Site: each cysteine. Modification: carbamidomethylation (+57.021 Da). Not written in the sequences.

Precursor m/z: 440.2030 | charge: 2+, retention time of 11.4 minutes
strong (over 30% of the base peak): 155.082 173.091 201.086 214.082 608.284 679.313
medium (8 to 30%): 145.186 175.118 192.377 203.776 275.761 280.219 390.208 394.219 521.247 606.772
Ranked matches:
1) AEASMSQR: 99%
Mods: none
Molecular formula: C33H58N12O14S
Bond coverage: 5 of 7
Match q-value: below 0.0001
Measured neutral mass: 878.391 Da
Order taken from the database: A1-E2, S6-Q7
Fragment assignments: a2 at 173.09, y1 at 175.12, b2 at 201.09, y3 at 390.21, y4 at 521.25, y5 at 608.28, y6 at 679.31

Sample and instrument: The sample was obtained from Mycobacterium tuberculosis. Conditions of this sample: material: cells; medium: Middlebrook 7H9 with OADC; extract: whole-cell lysate, in-gel trypsin digest. Protein digestion was performed with trypsin. The mass spectrometer was Q Exactive.